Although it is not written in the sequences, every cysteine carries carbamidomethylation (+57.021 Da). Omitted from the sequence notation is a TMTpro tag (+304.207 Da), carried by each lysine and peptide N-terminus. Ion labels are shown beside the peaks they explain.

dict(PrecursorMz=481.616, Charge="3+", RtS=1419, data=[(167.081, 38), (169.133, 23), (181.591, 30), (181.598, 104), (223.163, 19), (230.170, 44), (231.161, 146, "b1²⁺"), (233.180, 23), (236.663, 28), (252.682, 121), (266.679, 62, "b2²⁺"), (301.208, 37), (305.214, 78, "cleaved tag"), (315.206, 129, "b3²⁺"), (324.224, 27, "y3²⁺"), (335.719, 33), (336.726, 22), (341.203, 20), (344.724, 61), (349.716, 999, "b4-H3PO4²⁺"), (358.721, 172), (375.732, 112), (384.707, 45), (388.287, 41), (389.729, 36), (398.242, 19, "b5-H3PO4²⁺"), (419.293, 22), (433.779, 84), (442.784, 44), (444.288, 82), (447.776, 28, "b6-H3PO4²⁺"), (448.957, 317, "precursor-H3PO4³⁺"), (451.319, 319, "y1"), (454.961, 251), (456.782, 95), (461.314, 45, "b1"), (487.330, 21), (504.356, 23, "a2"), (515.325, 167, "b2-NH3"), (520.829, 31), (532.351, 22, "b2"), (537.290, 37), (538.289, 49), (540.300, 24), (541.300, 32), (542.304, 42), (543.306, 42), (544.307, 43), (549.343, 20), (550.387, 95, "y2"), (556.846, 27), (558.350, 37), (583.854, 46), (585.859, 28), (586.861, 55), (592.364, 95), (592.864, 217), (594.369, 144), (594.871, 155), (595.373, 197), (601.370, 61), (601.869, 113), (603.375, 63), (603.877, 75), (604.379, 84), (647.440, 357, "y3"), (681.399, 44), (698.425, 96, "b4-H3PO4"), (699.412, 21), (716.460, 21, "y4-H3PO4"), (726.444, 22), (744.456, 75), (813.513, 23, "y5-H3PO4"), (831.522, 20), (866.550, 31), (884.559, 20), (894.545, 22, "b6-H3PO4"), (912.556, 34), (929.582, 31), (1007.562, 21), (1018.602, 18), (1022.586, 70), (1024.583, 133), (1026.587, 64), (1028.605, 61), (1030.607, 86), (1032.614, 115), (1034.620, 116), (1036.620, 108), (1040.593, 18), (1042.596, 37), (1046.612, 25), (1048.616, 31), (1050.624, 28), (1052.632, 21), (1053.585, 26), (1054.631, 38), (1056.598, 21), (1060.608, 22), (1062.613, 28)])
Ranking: {"RAPS[Phospho]PVK": 0.99}
Share of listed intensity explained: 39%
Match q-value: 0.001
Species: Mus musculus
Observed mass: 1441.826 Da
Residues the ladder does not order: none

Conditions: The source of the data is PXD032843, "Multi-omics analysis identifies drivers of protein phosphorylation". The specimen is from Mus musculus. Recorded for this sample: strain: Collaborative Cross strains (mixed in multiplex); material: heart; treatment: fasted 6 hours; extract: Fe-NTA phosphopeptide enrichment; multiplexed samples: male and female mice of 58 Collaborative Cross strains plus pooled reference. Protein digestion was performed with trypsin. Fragmentation used: HCD.